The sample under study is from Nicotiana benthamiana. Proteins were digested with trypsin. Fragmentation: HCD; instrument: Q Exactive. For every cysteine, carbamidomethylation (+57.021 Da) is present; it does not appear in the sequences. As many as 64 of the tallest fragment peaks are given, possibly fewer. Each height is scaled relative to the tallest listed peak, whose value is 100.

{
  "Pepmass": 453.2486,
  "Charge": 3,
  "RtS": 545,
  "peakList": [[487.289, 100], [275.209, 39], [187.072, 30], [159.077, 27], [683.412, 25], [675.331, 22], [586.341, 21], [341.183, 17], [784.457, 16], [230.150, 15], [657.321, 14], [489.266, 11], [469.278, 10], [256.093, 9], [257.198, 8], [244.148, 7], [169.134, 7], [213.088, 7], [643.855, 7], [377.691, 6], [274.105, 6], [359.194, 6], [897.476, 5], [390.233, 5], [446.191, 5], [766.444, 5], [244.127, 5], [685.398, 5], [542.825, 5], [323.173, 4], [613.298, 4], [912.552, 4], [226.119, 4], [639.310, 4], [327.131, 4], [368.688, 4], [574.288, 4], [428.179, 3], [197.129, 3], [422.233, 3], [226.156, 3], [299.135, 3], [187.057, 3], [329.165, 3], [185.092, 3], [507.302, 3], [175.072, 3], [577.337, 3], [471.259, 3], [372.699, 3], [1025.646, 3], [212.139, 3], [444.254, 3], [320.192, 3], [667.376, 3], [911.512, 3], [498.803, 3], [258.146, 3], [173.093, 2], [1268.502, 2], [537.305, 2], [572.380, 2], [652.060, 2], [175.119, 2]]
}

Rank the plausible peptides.
1. ADSATKTPVPDKK: 99%

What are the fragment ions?
159.077: a(2)+; 169.134: internal-PV-CO; 173.093: internal-AT; 185.092: internal-PD-CO; 187.072: b(2)+; 197.129: internal-PV; 212.139: internal-TK-H2O; 213.088: internal-PD; 230.150: internal-TK; 244.148: y(4)++; 256.093: b(3)-H2O+; 257.198: y(2)-H2O+; 274.105: b(3)+; 275.209: y(2)+; 327.131: b(4)-H2O+; 329.165: b(7)-H2O++; 341.183: internal-PDK; 377.691: b(8)-H2O++; 390.233: y(3)+; 428.179: b(5)-H2O+; 446.191: b(5)+; 469.278: y(4)-H2O+; 487.289: y(4)+; 507.302: y(9)++; 537.305: internal-PVPDK; 542.825: y(10)++; 574.288: b(6)+; 577.337: y(11)-H2O++; 586.341: y(11)++; 643.855: y(12)++; 657.321: b(7)-H2O+; 675.331: b(7)+; 683.412: y(6)+; 766.444: y(7)-H2O+; 784.457: y(7)+; 912.552: y(8)+

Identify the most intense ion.
m/z 487.289 represents y(4)+, namely the last 4 residues (PDKK), charge 1+.

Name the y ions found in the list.
y2, y3, y4, y6, y7, y8, y9, y10, y11 and y12.

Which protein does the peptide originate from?
Histone deacetylase HDT1-like (HD2a, E1U7Y2, Nicotiana tabacum), residues 211 to 223; the same sequence is also encoded elsewhere (other genes: 1).